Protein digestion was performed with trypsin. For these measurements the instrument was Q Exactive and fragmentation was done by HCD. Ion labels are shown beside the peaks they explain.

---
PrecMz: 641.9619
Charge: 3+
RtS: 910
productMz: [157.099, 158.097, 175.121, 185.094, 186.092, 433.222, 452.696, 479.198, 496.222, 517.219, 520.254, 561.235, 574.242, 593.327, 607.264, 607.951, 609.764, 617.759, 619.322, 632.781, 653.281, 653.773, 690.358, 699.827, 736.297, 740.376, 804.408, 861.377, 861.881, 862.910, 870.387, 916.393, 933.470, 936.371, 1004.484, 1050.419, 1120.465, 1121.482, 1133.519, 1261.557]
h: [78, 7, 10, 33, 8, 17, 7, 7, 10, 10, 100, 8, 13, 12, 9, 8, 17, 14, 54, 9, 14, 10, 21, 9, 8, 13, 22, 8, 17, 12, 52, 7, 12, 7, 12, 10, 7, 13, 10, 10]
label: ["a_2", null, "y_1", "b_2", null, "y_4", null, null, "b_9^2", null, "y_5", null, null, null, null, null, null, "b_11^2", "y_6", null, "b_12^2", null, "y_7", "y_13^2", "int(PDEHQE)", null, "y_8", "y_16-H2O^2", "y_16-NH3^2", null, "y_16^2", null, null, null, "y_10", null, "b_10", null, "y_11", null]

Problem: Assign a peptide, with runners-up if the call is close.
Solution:
1) SPPDEHQEAENAVSSGNR (confidence 0.99)

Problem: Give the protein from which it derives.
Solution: Nucleolar and spindle-associated protein 1 (NUSAP1, Q9BXS6), residues 135 to 152.